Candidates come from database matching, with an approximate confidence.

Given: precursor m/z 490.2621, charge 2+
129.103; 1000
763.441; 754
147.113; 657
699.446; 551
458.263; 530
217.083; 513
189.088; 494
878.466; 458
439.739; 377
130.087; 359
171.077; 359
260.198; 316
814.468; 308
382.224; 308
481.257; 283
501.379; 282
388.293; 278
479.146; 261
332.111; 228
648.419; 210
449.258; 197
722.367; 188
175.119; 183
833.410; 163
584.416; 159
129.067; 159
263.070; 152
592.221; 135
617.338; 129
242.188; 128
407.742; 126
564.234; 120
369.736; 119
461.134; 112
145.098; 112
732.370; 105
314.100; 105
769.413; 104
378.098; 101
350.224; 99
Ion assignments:
- y(1), 147.113
- y(2), 260.198
- y(3), 388.293
- y(4), 501.379
- y(5), 648.419
- y(6), 763.441
- y(6)^2, 382.224
- y(7), 878.466
- y(7)^2, 439.739
- b(2), 217.083
- b(3), 332.111
- b(4), 479.146
- b(7), 833.410
- y(1)-18, 129.103
- y(1)-17, 130.087
- y(2)-18, 242.188
- y(5)-64, 584.416
- y(6)-64, 699.446
- y(6)-64^2, 350.224
- y(7)-64, 814.468
- y(7)-64^2, 407.742
- b(3)-18, 314.100
- b(4)-18, 461.134
- b(7)-64, 769.413
- a(2), 189.088
- prec-64^2, 458.263
- prec-18^2, 481.257
- int. DM[Oxidation], 263.070
- int. DDM[Oxidation], 378.098
Possible sequences: {"TDDM[Oxidation]IKIK": "99%"}
Monoisotopic mass: 978.5056 Da; Mass error: +4.1 ppm; Matched intensity: 84%; Source protein: Phenylacetate-coenzyme A ligase (SAMN02745219_00225, A0A1M6APC6); Residues whose order the peaks leave open: none

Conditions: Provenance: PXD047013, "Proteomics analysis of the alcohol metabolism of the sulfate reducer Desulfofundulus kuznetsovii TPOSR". Sample from Desulfofundulus sp. TPOSR. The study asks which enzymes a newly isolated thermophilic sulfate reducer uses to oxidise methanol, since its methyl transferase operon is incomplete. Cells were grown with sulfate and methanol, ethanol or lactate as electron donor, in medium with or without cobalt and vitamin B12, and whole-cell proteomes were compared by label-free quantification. Conditions of this sample: strain: TPOSR (DSM 110707); genome: GCF_011393055.1; material: cells; treatment: lactate (20 mM) as electron donor; time: mid-exponential phase. Proteins were subjected to digestion with trypsin. Acquisition details: instrument Orbitrap Exploris 480, fragmentation HCD.